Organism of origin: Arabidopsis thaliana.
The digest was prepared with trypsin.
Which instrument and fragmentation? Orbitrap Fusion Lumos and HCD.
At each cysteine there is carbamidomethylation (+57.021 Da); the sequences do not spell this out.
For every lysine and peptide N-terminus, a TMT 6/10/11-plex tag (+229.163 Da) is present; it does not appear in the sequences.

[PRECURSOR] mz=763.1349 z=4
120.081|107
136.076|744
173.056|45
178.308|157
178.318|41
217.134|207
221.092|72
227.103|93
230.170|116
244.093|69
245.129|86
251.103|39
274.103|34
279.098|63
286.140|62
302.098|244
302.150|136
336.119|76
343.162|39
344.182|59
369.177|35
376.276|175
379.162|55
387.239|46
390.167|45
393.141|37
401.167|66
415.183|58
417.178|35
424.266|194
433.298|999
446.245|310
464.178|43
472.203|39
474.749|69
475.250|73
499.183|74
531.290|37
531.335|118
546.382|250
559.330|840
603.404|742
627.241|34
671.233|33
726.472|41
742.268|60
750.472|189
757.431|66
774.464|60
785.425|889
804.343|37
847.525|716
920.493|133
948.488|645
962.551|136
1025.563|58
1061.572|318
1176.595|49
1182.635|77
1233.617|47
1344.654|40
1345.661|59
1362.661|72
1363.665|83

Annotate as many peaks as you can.
y2 (433.298), b5 (785.425), b3 (559.330), Y immonium (136.076), y4 (603.404), y6 (847.525), b6 (948.488), b7 (1061.572), b2 (446.245), y3 (546.382), internal-N(+0.98)GE (302.098), internal-PF-CO (217.134), y6 2+ (424.266), y5 (750.472), y1 (376.276), y7 (962.551), internal-PFG (302.150), a6 (920.493), a3 (531.335), cleaved tag (230.170), F immonium (120.081), internal-PE (227.103), internal-PF (245.129), b10 isotope (1363.665), y9 (1182.635), internal-GDY (336.119), internal-DYGY (499.183), b10 (1362.661), internal-YG (221.092), internal-AGD (244.093), a5 (757.431), internal-N(+0.98)GEV (401.167), internal-DY (279.098), internal-LN(+0.98)G (286.140), b10-H2O isotope (1345.661), internal-LN(+0.98)GE (415.183), b8 (1176.595), b9 (1233.617), internal-N(+0.98)G (173.056), internal-PEY (390.167), b10-H2O (1344.654), internal-VAGD (343.162), internal-DY-CO (251.103), internal-GDYG (393.141), internal-DPFG (417.178)

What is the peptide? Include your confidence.
SEIPEYLN(+0.98)GEVAGDYGYDPFGLGK 0.99

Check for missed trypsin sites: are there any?
There are none.

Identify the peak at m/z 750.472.
The peak at m/z 750.472 is assigned to y5, which represents the last 5 residues (FGLGK), charge 1+.